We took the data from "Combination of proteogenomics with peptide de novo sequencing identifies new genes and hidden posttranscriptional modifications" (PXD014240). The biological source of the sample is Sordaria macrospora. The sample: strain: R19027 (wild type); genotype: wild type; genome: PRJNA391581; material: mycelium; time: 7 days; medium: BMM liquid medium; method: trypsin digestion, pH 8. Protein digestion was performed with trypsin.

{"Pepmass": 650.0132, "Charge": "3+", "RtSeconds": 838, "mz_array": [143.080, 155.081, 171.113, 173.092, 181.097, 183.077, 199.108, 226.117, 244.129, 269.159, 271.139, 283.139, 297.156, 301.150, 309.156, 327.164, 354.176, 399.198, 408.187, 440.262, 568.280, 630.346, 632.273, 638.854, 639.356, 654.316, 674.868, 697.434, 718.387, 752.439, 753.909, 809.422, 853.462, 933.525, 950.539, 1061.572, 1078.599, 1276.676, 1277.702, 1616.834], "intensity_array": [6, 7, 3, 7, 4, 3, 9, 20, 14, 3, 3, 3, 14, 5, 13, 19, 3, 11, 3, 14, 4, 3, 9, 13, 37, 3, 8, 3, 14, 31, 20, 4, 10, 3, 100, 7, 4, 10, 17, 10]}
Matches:
  AATAQASAPTQPTPSKPAPR (highly likely, 90%)
Modifications: none
Formula: C83H138N26O28
Mass error: +0.2 ppm
Explained intensity: 65%
Bond coverage: 7 of 19
Protein: Iron-sulfur assembly protein 1 (SMACR_08113, A0A8S8ZHZ7)
Residues: 165-184
Order not shown by the fragments: A4-A8, P9-T10, P12-T13, P14-K16, P17-R20
Assigned peaks: 143.080 = b2; 155.081 = int AT-H2O; 171.113 = int PT-CO; 173.092 = int AT; 181.097 = int PT-H2O; 199.108 = int PT; 226.117 = b3-H2O; 244.129 = b3; 271.139 = int AQA; 283.139 = int TAQ-H2O; 297.156 = b4-H2O; 301.150 = int TAQ; 309.156 = int PTQ-H2O; 327.164 = int PTQ; 440.262 = y4; 630.346 = y12-NH3^2; 638.854 = y12^2; 654.316 = b8-H2O; 752.439 = y7; 950.539 = y9; 1061.572 = y10-NH3; 1078.599 = y10; 1616.834 = y16-NH3